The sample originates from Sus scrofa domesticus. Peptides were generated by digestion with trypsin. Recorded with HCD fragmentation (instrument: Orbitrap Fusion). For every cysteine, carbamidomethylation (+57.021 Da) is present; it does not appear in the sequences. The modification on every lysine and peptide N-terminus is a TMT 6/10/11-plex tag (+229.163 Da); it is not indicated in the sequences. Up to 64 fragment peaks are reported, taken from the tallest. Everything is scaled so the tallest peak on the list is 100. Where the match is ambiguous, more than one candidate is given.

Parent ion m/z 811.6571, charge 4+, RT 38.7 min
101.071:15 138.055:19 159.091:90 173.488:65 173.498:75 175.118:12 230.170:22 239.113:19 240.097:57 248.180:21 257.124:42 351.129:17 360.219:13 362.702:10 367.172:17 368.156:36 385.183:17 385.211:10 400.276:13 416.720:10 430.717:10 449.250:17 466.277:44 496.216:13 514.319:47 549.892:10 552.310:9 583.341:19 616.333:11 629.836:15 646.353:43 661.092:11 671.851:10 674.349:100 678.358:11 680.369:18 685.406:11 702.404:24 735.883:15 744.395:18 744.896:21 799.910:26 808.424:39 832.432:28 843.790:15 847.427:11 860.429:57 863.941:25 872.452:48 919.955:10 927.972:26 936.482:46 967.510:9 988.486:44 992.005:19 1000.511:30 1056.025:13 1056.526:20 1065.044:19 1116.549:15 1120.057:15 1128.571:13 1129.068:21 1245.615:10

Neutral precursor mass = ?
Multiplying (m/z − 1.00728) by 4 gives a neutral mass of 3242.599 Da.

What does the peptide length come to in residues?
Residues: 24.

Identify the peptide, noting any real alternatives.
{"GLNCWQQQQQQQQQQQQPRPPPRQ": "99%"}

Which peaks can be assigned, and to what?
b4	674.349
imm W	159.091
b5	860.429
y14^2	872.452
b3	514.319
y15^2	936.482
b6	988.486
a4	646.353
internal QQ	257.124
y13^2	808.424
y16^2	1000.511
a5	832.432
y13-17^2	799.910
y15-17^2	927.972
y14-17^2	863.941
intact tag	230.170
y18^2 13C	1129.068
y12^2 13C	744.896
y17-17^2 13C	1056.526
y16-17^2	992.005
y11^2	680.369
y12^2	744.395
internal QQQ	385.183
imm Q	101.071
y12-17^2	735.883
b7	1116.549
y18-17^2	1120.057
y17-17^2	1056.025
b2	400.276
y18^2	1128.571
y10^2	616.333
y11-17^2	671.851
y9^2	552.310

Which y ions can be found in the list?
y9, y10, y11, y12, y13, y14, y15, y16 and y18.

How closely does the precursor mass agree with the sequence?
The theoretical m/z is 811.6590, which gives an error of -2.3 ppm.

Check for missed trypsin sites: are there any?
1 missed, following R23.

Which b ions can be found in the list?
b2, b3, b4, b5, b6 and b7.